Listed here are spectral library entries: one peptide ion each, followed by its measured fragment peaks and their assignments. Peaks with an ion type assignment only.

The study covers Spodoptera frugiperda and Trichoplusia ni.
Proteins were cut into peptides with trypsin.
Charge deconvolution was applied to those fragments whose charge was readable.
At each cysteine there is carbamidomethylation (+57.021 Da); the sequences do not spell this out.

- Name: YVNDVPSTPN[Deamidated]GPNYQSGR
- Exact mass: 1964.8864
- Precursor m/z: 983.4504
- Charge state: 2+
        MZ  intensity annotation
--------------------------------
   136.076        240 immonium Y
   157.097         14 int(PS-CO)
   158.092         14     y1-NH3
   167.082         47 int(PS-H2O)
   175.119         48         y1
   185.092         29    int(PS)
   202.082         20 int(ND-CO)
   213.087         14 int(PN[Deamidated])
   214.119         27    int(VN)
   216.098         53    int(QS)
   230.077        148    int(ND)
   232.141         30         y2
   235.144        367         a2
   263.139        314         b2
   268.129         99 int(PST-H2O)
   286.139         31   int(PST)
   319.173         64         y3
   329.146        296   int(VND)
   377.183         60         b3
   383.192         45  int(PSTP)
   428.217         38  int(VNDV)
   447.232         39         y4
   474.201         19     b4-H2O
   475.183         51     b4-NH3
   492.208        419         b4
   498.217         16 int(PSTPN[Deamidated])
   545.750         67      y10++
   574.249         49     b5-NH3
   610.296         22         y5
   707.313         15     y6-NH3
   821.390         69         y7
   861.388         56     y8-NH3
   878.412        999         y8
   975.424         27     y9-H2O
   993.439         62         y9
  1072.484         49    y10-H2O
  1073.472         48    y10-NH3
  1090.495        382        y10
  1173.526         41    y11-H2O
  1278.579         53        y12
  1356.620         51        b13
  1375.627        984        y13
  1589.724         13        y15
  1703.751         18        y16
Conf.: 0.99